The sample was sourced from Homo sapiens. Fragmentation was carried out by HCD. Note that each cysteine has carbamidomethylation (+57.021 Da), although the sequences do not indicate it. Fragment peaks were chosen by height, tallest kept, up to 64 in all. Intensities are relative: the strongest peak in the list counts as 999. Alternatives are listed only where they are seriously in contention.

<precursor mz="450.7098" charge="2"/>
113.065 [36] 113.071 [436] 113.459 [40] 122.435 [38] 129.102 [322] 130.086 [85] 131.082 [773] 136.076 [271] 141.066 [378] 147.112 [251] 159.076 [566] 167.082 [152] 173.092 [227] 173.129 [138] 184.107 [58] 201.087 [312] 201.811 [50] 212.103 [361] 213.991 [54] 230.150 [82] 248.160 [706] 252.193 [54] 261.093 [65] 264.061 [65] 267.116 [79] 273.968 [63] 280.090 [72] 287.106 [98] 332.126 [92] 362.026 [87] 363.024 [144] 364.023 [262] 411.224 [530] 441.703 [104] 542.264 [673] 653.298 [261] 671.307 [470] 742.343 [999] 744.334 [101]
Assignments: y1 +K (147.112), y2 +T (248.160), y3 +Y (411.224), y4 +M (542.264), y5 +E (671.307), y6 +A (742.343), b2 +GT (159.076), y1-18 (129.102), y1-17 (130.086), y2-18 (230.150), y5-18 (653.298), b2-18 (141.066), b3-18 (212.103), a2 (131.082), prec-18(2+) (441.703), int. TA (173.092), int. AE (201.087), int. AEM (332.126), imm(Y) (136.076)
Possible peptides: {"GTAEMYTK": 0.99}
Mods: none
Molecular formula: C38H61N9O14S
Monoisotopic mass: 899.4059 Da
Precursor mass error: -0.9 ppm
Bonds covered: 6 of 7
Organism: Homo sapiens
Order not shown by the fragments: G1-T2